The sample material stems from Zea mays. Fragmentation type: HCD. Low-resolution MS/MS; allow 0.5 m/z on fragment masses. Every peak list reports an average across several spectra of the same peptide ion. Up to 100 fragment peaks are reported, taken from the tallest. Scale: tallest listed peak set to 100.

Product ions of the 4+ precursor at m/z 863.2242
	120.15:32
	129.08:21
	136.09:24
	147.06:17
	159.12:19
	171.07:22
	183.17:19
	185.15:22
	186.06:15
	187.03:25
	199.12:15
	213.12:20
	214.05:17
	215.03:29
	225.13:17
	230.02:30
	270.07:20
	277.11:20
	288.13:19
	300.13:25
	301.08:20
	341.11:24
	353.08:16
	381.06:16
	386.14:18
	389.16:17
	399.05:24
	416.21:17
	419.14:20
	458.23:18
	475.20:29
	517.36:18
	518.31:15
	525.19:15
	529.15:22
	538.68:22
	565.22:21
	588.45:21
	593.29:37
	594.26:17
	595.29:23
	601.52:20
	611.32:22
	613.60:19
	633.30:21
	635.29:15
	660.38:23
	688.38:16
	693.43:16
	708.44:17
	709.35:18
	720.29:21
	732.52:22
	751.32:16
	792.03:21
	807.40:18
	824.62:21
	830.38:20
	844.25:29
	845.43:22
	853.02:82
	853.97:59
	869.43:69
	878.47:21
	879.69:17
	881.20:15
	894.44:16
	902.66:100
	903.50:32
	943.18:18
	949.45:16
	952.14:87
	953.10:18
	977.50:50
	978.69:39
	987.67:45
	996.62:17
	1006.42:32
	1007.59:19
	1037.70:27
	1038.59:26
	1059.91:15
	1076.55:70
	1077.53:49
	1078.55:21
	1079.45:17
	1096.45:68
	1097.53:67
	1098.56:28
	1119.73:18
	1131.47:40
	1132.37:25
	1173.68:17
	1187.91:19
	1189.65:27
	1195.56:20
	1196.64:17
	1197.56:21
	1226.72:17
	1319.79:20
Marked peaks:
147.06 → y1
419.14 → y5
633.30 → y7
732.52 → y8
869.43 → y9
1006.42 → y10
1119.73 → y11
1319.79 → y13
660.38 → y13 2+
853.02 → y17 2+
902.66 → y18 2+
952.14 → y19 2+
987.67 → y20 2+
1131.47 → y23 2+
171.07 → b2
720.29 → b7
878.47 → b9
977.50 → b10
1076.55 → b11
1189.65 → b12
595.29 → b12 2+
688.38 → b14 2+
129.08 → y1-H2O
187.03 → y2-NH3
288.13 → y3-NH3
978.69 → b10 13C
1007.59 → y10 13C
1077.53 → b11 13C
First choice: GILLDHATGVVIGETAVVGDNVSILHHVTLGGTGK (almost certain)
Intensity explained: 39%